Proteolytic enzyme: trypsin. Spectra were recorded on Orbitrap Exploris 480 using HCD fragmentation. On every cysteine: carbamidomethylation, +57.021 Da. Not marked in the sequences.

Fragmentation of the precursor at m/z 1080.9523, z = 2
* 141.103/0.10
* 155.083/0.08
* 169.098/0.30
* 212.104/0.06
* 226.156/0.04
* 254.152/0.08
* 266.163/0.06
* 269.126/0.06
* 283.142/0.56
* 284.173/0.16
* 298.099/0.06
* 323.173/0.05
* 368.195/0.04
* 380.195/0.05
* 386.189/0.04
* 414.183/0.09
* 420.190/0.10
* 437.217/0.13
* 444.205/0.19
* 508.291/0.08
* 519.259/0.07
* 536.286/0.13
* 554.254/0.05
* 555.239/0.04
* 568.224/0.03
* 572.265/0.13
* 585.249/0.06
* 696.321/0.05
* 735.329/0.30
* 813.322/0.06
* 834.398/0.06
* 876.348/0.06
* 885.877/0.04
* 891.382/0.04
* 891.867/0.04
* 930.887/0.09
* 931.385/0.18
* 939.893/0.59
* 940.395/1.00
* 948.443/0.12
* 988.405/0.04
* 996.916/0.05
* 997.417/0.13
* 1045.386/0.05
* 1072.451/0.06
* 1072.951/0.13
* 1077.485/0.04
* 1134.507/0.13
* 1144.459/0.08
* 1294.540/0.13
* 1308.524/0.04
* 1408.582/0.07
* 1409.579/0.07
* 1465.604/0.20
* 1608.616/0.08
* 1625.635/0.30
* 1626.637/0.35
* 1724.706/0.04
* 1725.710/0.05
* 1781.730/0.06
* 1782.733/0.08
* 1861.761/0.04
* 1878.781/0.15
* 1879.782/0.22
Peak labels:
- a2, 141.10
- internal PG, 155.08
- b2, 169.10
- internal NP, 212.10
- internal PGV, 254.15
- y2-H2O, 266.16
- internal NPG, 269.13
- b3, 283.14
- y2, 284.17
- internal CH, 298.10
- internal NPGV, 368.20
- b4, 380.20
- internal PGVC, 414.18
- b5-NH3, 420.19
- b5, 437.22
- y3, 444.21
- a6, 508.29
- b6-NH3, 519.26
- b6, 536.29
- y4-H2O, 554.25
- y4-NH3, 555.24
- y4, 572.27
- internal PGVCGN, 585.25
- b7, 696.32
- y5, 735.33
- y13²⁺, 813.32
- y6, 834.40
- y16-H2O²⁺, 930.89
- y16-NH3²⁺, 931.39
- y16²⁺, 939.89
- y16²⁺ isotope, 940.40
- y7, 948.44
- y17-NH3²⁺, 988.41
- y17²⁺, 996.92
- prec-NH3²⁺, 1072.45
- prec-NH3²⁺ isotope, 1072.95
- y8, 1077.49
- y9, 1134.51
- y10, 1294.54
- y11, 1408.58
- b14-NH3, 1409.58
- y12, 1465.60
- y13-NH3, 1608.62
- y13, 1625.64
- y13 isotope, 1626.64
- y14, 1724.71
- y14 isotope, 1725.71
- y15, 1781.73
- y15 isotope, 1782.73
- y16-NH3, 1861.76
- y16, 1878.78
- y16 isotope, 1879.78
Rank 1: PANPGVCGNCGENVYQCHK
Chance of being right: 0.99
Elemental formula: C87H133N29O30S3
Calculated monoisotopic mass: 2159.8935 Da
Bond coverage: 16 of 18
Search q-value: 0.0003
Observed mass: 2159.890 Da
Residues whose order the peaks leave open: P1-A2, H18-K19